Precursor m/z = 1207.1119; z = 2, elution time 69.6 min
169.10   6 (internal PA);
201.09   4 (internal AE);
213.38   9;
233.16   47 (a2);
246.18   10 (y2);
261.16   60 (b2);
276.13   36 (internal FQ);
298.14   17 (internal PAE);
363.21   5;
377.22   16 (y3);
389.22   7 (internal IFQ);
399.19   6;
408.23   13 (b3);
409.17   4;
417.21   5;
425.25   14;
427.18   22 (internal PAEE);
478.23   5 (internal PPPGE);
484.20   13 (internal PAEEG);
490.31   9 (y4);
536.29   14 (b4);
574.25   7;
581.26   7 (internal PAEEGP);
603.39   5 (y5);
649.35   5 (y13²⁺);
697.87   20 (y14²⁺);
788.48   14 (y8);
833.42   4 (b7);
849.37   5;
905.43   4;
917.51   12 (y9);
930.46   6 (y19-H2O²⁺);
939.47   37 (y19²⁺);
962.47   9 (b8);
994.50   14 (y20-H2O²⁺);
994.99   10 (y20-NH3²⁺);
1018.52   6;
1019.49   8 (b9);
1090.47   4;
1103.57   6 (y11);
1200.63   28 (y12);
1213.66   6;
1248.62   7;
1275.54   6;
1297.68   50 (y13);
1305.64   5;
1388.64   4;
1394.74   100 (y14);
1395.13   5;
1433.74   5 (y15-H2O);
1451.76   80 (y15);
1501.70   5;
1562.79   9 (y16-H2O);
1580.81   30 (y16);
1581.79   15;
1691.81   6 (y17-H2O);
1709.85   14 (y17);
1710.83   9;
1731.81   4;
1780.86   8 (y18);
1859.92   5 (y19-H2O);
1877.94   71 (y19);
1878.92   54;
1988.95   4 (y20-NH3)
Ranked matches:
1) FIFQPAEEGPPPGEEGGALLMVK (confident, 99%)
PTMs: none
Theoretical neutral mass: 2412.2035 Da
Measured neutral mass: 2412.209 Da
Order not fixed by the main ion series: F1-I2, G13-E14, G16-A18, V22-K23

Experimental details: Organism: Maribacter sp. MAR_2009_72. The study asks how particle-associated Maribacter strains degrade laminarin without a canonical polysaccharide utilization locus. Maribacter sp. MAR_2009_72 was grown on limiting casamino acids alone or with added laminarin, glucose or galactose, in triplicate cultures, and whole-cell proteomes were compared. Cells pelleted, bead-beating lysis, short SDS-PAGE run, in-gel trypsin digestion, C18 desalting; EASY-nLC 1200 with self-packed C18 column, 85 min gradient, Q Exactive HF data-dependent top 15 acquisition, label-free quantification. Sample conditions: strain: MAR_2009_72 (DSM 29384); material: cells; medium: HaHa_100V with 0.3 g/L casamino acids; treatment: galactose; dose: 2 g/L; time: harvest at OD600 0.25. Digestion protease: trypsin. Which instrument and fragmentation? Q Exactive HF and HCD.